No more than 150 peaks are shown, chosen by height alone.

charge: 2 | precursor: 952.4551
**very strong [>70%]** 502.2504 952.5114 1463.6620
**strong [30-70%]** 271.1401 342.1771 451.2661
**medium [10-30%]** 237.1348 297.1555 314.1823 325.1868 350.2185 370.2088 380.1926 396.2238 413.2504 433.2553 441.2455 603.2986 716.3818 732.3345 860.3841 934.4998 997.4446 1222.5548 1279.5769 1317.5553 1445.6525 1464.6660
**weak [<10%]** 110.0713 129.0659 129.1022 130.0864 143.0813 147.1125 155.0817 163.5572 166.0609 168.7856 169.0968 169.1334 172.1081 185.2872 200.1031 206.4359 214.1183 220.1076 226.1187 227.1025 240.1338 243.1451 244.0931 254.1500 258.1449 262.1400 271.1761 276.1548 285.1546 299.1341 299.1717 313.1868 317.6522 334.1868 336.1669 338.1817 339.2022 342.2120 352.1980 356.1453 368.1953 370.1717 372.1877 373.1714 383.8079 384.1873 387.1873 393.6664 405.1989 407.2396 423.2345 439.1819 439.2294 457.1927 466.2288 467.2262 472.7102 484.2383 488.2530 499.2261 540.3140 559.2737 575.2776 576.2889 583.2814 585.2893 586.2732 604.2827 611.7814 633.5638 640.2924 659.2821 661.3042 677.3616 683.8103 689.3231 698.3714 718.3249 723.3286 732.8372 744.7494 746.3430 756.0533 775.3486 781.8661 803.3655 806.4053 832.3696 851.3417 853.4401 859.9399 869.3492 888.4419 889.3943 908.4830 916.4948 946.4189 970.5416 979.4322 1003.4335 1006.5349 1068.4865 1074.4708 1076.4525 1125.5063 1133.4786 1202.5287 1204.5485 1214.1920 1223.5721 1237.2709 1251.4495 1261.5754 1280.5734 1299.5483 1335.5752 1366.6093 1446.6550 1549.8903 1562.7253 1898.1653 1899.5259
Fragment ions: 147.1125 y1 +K, 262.1400 y2 +D, 575.2776 y6, 689.3231 y8 +GG, 746.3430 y9 +G, 803.3655 y10 +G, 860.3841 y11 +G, 997.4446 y12 +H, 499.2261 y12^2, 1068.4865 y13 +A, 1125.5063 y14 +G, 1222.5548 y15 +P, 611.7814 y15^2, 1279.5769 y16 +G, 640.2924 y16^2, 1366.6093 y17 +S, 683.8103 y17^2, 1463.6620 y18 +P, 732.3345 y18^2, 1562.7253 y19 +V, 781.8661 y19^2, 129.0659 b2 +GA, 200.1031 b3 +A, 271.1401 b4 +A, 342.1771 b5 +A, 441.2455 b6 +V, 129.1022 y1-H2O, 130.0864 y1-NH3, 372.1877 y3-H2O, 373.1714 y3-NH3, 979.4322 y12-H2O, 1204.5485 y15-H2O, 1261.5754 y16-H2O, 1445.6525 y18-H2O, 723.3286 y18-H2O^2, 423.2345 b6-H2O, 172.1081 a3, 243.1451 a4, 314.1823 a5, 413.2504 a6, 143.0813 int. AA, 155.0817 int. GP, 214.1183 int. AAA, 226.1187 int. PGA, 244.0931 int. QD, 285.1546 int. AAAA, 299.1341 int. SGPG, 313.1868 int. AAAV, 339.2022 int. AAVP, 467.2262 int. PSGPGA, 110.0713 imm. H, 732.8372 y18^2 M+1, 1280.5734 y16 M+1, 1446.6550 y18-H2O M+1, 1464.6660 y18 M+1
Top hit: GAAAAVPSGPGAHGGGGGGGAQDK (99%)
Modifications: none; Mass error: +1.3 ppm; Explained intensity: 44%; Bond coverage: 18 of 23; Protein: BTB/POZ domain-containing protein KCTD8 (KCTD8, Q6ZWB6); Species: Homo sapiens; Precursor neutral mass: 1902.896 Da; Residues whose order the peaks leave open: G1-A2, G19-Q22

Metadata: Sample source (organism): Homo sapiens. The sample: clinical group: histologically normal; time: adult; material: frontal cortex; extract: basic reversed-phase peptide fractionation; method: basic reversed-phase fractionation, LTQ Orbitrap Elite; fraction: 16. Cleaved with trypsin. MS/MS fragmentation: HCD.